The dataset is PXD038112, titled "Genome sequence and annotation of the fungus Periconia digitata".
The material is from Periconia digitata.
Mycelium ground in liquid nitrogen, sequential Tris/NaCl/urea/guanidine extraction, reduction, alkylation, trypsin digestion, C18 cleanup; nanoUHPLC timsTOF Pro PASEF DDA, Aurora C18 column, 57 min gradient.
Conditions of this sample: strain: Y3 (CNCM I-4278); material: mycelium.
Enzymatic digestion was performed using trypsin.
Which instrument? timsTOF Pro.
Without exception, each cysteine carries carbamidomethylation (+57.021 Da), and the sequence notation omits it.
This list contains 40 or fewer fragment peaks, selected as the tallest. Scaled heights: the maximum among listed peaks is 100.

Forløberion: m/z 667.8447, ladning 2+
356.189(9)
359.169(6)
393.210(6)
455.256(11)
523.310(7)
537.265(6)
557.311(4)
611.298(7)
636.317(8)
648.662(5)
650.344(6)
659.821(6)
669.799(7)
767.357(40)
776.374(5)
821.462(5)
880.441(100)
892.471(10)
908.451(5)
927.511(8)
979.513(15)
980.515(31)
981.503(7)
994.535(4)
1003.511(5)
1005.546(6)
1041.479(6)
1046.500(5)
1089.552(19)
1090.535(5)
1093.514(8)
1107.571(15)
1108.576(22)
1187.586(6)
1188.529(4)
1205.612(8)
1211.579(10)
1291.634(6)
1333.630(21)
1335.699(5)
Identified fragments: y5 = 636.32, y6 = 767.36, y7 = 880.44, y8 = 979.51, y9 = 1107.57, y10^2 = 611.30, b3 = 356.19, b4 = 455.26, y9-NH3 = 1090.54
Suggested sequence: LNQVLMNIMMK - 0.99
Modified residues: none
Chemical formula: C57H103N15O15S3
Calculated mass: 1333.6920 Da
Precursor error: -12.9 ppm
Share of listed intensity explained: 45%
Backbone bonds with an ion: 6 of 10
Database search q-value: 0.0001
Protein: Uncharacterized protein (PDIGIT_LOCUS9452, A0A9W4UIK0)
Position in protein: 908-918
Species: Periconia digitata
Measured neutral mass: 1333.675 Da
Order taken from the database: N7-K11